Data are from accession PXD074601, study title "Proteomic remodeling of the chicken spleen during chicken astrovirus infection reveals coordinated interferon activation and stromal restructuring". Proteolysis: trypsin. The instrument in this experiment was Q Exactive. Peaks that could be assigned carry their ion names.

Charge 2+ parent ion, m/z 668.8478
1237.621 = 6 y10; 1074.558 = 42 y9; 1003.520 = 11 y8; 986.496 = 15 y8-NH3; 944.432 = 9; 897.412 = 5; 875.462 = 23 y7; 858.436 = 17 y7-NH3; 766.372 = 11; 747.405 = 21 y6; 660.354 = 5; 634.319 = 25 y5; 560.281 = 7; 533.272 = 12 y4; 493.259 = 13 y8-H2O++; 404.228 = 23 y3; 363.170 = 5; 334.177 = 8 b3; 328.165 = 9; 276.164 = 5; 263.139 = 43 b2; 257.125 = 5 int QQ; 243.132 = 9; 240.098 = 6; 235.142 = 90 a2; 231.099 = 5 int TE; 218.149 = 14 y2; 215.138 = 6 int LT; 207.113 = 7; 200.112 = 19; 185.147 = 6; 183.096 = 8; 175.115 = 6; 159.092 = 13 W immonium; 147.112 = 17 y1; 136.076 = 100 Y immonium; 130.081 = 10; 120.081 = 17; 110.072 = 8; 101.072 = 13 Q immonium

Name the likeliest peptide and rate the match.
VYAQQLTEWAK
Chance of being right: 0.99
Also possible: -

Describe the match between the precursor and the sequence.
Error -0.9 ppm vs. calculated m/z 668.8484.